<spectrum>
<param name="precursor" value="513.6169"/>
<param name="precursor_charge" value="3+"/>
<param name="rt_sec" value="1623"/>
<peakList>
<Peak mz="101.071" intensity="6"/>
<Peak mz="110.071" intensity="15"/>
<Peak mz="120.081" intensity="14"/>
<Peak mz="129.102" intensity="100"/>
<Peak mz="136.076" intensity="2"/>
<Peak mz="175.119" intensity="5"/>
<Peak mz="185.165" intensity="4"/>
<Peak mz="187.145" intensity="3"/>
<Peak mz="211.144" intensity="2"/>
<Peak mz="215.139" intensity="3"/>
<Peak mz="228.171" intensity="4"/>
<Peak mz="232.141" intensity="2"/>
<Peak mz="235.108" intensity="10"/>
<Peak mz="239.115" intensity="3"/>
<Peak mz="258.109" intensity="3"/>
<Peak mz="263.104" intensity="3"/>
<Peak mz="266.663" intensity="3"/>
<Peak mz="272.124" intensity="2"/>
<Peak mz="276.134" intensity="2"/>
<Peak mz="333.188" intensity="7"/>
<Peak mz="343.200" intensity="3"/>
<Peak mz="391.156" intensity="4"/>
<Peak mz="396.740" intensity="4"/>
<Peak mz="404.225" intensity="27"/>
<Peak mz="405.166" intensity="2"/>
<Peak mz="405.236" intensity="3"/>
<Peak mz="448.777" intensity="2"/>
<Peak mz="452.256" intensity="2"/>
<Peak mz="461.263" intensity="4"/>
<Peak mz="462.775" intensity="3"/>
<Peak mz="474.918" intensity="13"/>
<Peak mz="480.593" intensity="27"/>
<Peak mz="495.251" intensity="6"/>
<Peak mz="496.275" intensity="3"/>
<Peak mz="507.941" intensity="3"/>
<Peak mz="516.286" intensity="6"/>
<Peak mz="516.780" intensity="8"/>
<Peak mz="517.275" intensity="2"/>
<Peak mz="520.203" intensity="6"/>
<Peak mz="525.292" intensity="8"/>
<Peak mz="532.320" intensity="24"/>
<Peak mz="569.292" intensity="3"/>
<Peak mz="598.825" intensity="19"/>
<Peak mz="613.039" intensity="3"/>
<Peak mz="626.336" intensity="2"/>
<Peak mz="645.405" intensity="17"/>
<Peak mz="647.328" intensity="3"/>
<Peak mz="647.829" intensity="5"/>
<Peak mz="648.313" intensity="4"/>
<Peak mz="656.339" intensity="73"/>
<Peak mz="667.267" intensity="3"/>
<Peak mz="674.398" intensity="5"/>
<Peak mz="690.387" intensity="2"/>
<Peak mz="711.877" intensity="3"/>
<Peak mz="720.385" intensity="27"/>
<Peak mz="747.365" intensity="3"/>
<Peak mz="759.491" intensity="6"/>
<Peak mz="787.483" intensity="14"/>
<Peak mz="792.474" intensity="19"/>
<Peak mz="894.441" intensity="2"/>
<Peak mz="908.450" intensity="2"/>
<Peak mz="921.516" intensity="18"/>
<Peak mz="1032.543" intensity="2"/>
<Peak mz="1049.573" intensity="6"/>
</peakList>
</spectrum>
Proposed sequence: VKDFQEFLKATGR [confident]
Formula: C70H111N19O20
Bonds covered: 12 of 12
Source protein: Serine/threonine protein kinase (Amuc_0078, B2ULD4)
Residues: 648-660
Residues whose order the peaks leave open: none
Identified fragments:
101.071	imm Q
120.081	imm F
175.119	y1+
211.144	b2-NH3+
228.171	b2+
232.141	y2+
235.108	DF-CO internal
258.109	QE internal
263.104	DF internal
266.663	y5++
276.134	FQ internal
333.188	y3+
343.200	b3+
396.740	y7++
404.225	y4+
452.256	y8-H2O++
461.263	y8++
480.593	y12+++
507.941	precursor-NH3+++
516.286	y9-H2O++
516.780	y9-NH3++
520.203	DFQE internal
525.292	y9++
532.320	y5+
598.825	y10++
645.405	y6+
647.328	y11-H2O++
647.829	y11-NH3++
656.339	y11++
711.877	y12-NH3++
720.385	y12++
747.365	b6+
792.474	y7+
894.441	b7+
921.516	y8+
1032.543	y9-NH3+
1049.573	y9+

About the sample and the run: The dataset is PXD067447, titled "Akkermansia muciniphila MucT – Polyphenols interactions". Organism(s): Akkermansia muciniphila ATCC BAA-835. Sample details: strain: MucT (ATCC BAA-835); material: cells; medium: basal medium; treatment: vehicle control; time: 21 h. enzyme=trypsin. Spectra were acquired by HCD fragmentation; the instrument was Orbitrap Exploris 480.